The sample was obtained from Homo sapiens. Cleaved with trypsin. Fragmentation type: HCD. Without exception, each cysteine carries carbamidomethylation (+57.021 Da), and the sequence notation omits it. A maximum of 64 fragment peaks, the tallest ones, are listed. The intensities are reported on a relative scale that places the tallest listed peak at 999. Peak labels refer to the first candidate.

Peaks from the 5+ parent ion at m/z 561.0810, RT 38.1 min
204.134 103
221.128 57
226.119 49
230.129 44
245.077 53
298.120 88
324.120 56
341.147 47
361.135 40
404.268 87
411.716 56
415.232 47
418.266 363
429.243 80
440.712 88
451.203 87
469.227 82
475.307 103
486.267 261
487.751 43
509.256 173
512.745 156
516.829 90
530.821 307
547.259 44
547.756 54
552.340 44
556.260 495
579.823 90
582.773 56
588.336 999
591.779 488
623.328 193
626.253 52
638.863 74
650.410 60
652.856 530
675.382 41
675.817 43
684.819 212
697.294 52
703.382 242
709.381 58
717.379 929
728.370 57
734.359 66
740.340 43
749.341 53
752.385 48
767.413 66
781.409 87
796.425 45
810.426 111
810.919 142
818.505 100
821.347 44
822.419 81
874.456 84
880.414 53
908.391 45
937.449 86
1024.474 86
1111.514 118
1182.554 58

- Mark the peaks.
  y2+ = 204.134; internal-PQ = 226.119; internal-DE = 245.077; internal-PQD = 341.147; internal-ASSD = 361.135; y8++ = 411.716; b7++ = 418.266; y4+ = 429.243; y9++ = 469.227; y5+ = 486.267; y10++ = 512.745; b9++ = 530.821; y11-H2O++ = 547.259; y11-H2O++ isotope = 547.756; y11++ = 556.260; b10-NH3++ = 579.823; y12-H2O++ = 582.773; b10++ = 588.336; y12++ = 591.779; y6+ = 623.328; b5-NH3+ = 650.410; b11++ = 652.856; y13-H2O++ = 675.817; y13++ = 684.819; b12++ = 717.379; y7-NH3+ = 734.359; y14-H2O++ = 740.340; y14++ = 749.341; b13++ = 810.426; b7-NH3+ = 818.505; y8+ = 822.419; y9+ = 937.449; y10+ = 1024.474; y11+ = 1111.514; y12+ = 1182.554

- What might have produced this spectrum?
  {"IRRQLPAPQDEEWASSDAQHGPQGK": "99%"}

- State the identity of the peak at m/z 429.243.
  That's y4+ at m/z 429.243, in other words the last 4 residues (PQGK), charge 1+.

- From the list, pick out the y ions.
  y2, y4, y5, y6, y8, y9, y10, y11, y12, y13 and y14.

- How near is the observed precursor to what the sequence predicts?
  The calculated m/z equals 561.0801; accordingly, the error equals +1.6 ppm.

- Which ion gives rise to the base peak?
  m/z 588.336 is assigned as b10++, that is, the first 10 residues (IRRQLPAPQD), charge 2+.